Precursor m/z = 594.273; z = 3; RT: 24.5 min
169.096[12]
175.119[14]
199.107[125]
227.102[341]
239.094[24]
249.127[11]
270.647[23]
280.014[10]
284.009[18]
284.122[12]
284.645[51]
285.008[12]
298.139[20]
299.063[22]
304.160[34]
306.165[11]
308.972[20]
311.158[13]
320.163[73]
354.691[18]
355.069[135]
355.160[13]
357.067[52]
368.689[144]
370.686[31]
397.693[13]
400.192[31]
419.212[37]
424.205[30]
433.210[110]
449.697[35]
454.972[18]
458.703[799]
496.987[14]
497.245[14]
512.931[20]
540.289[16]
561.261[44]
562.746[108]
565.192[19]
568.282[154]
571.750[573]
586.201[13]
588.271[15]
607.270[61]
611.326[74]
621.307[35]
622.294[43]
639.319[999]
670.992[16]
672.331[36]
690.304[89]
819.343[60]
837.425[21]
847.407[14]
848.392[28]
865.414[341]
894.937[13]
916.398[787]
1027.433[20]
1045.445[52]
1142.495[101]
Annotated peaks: y1 +R (175.12); y2 +E (304.16); y4 +QE (561.26); y5 +E (690.30); y6 +E (819.34); y7 +P (916.40); y7++ (458.70); y8 +E (1045.45); y9 +P (1142.50); y9++ (571.75); y10++ +A (607.27); b3 +QRD (400.19); b4 +P (497.25); b4++ (249.13); b5 +A (568.28); b5++ (284.65); b6 +A (639.32); b6++ (320.16); b7++ +P (368.69); b8 +E (865.41); y7-H2O++ (449.70); y8-H2O (1027.43); y9-H2O++ (562.75); b6-H2O (621.31); b6-NH3 (622.29); b6-H2O++ (311.16); b8-H2O (847.41); b8-NH3 (848.39); b8-H2O++ (424.21); a5 (540.29); a6 (611.33); a8 (837.43); parent-H2O+++ (588.27); PA internal (169.10); PE-CO internal (199.11); PE internal (227.10); DPA internal (284.12); APE internal (298.14); DPAA internal (355.16)
Top hit: QRDPAAPEPEEQEER
Probability correct: 0.99
Alternative assignments: none
Modifications: none | Explained intensity: 89% | Protein: Ubiquitin-conjugating enzyme E2 E3 (UBE2E3, Q969T4) | Position in protein: 24-38 | Order taken from the database: Q1-D3, Q12-E13

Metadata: Organism(s): Homo sapiens. Dissociation method: HCD.